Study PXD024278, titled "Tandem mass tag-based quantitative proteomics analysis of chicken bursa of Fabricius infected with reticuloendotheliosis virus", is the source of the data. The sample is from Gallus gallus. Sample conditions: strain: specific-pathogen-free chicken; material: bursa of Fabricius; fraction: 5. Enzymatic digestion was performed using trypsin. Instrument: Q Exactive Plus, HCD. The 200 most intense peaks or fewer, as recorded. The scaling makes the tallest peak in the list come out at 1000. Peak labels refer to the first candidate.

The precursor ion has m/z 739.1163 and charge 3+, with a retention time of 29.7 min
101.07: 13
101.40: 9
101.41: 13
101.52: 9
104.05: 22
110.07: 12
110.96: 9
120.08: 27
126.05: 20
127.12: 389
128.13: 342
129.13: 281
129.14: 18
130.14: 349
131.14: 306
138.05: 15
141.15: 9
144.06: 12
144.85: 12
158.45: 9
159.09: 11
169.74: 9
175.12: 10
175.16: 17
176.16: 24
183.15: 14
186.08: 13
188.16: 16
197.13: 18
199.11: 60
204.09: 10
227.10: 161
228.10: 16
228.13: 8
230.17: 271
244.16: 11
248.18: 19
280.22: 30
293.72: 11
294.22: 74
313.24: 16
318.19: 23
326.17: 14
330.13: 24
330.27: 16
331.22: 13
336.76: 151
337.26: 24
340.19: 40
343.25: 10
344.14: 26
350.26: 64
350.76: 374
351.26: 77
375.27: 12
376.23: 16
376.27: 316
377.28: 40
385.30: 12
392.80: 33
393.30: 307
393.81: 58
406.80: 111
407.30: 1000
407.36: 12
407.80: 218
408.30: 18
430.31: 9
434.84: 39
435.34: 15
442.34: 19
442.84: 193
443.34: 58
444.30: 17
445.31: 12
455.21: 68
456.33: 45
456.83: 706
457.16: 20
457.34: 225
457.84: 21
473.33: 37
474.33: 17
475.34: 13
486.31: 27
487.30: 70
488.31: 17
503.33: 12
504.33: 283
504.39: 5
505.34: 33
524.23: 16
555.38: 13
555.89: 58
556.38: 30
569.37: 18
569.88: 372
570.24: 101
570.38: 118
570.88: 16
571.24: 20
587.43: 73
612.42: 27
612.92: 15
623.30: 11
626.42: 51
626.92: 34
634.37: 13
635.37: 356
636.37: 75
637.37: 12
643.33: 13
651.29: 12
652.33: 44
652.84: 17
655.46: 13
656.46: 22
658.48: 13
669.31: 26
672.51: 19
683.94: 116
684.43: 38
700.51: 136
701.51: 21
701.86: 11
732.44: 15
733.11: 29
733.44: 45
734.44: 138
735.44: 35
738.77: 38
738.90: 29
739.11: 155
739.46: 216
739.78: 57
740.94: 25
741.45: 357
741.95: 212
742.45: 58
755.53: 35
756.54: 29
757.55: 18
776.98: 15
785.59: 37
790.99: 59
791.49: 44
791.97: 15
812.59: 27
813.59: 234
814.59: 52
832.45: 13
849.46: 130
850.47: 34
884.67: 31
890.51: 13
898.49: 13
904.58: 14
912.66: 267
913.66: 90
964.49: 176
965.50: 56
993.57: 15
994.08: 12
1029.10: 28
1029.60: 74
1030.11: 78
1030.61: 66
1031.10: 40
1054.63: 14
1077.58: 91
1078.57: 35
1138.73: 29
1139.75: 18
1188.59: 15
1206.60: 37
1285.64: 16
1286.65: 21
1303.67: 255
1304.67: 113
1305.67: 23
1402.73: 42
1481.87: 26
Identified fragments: 101.07 imm. Q, 104.05 imm. M, 127.12 reporter, 128.13 reporter, 129.13 reporter, 129.14 reporter, 130.14 reporter, 131.14 reporter, 197.13 internal-VP, 199.11 internal-PE-28, 227.10 internal-PE, 228.10 internal-PE iso1, 230.17 tag ion, 244.16 y2-17(2+), 294.22 b1(2+), 318.19 y3(2+), 326.17 internal-VPE, 330.13 internal-DDV, 340.19 internal-PEI, 344.14 internal-IDD, 350.76 b2(2+), 351.26 b2(2+) iso1, 376.27 y1, 377.28 y1 iso1, 407.30 b3(2+), 407.80 b3(2+) iso1, 408.30 b3(2+) iso2, 455.21 internal-PEID, 456.83 b4(2+), 457.34 b4(2+) iso1, 457.84 b4(2+) iso2, 487.30 y2-17, 488.31 y2-17 iso1, 504.33 y2, 569.88 b6(2+), 570.24 internal-PEIDD, 570.38 b6(2+) iso1, 570.88 b6(2+) iso2, 571.24 internal-PEIDD iso1, 587.43 b1, 626.42 b7(2+), 626.92 b7(2+) iso1, 635.37 y3, 636.37 y3 iso1, 643.33 y9-18(2+), 652.33 y9(2+), 652.84 y9(2+) iso1, 669.31 internal-PEIDDV, 672.51 a2, 683.94 b8(2+), 684.43 b8(2+) iso1, 700.51 b2, 701.51 b2 iso1, 732.44 b9-18(2+), 733.11 p-18(3+), 733.44 p-18(3+) iso1, 734.44 y4, 735.44 y4 iso1, 739.11 p(3+), 741.45 b9(2+), 741.95 b9(2+) iso1, 742.45 b9(2+) iso2, 785.59 a3, 790.99 b10(2+), 791.49 b10(2+) iso1, 813.59 b3, 814.59 b3 iso1, 849.46 y5, 850.47 y5 iso1, 884.67 a4, 912.66 b4, 913.66 b4 iso1, 964.49 y6, 965.50 y6 iso1, 1077.58 y7, 1286.65 y9-17, 1303.67 y9, 1304.67 y9 iso1, 1305.67 y9 iso2, 1402.73 y10
Candidate: [+229.1629]-K[+229.1629]LIVPEIDDVMQK[+229.1629]
Confidence: high, 99%
Modifications: a TMT 6/10/11-plex tag on the N-terminus, a TMT 6/10/11-plex tag on K1 and a TMT 6/10/11-plex tag on K13
Explained intensity: 77%
Cleavages seen: 11 of 12
Protein: UTP20 small subunit processome component (UTP20, A0A8V0YC22)
Position in protein: 2247-2259
Protein's organism: Gallus gallus
Order not fixed by the main ion series: P5-E6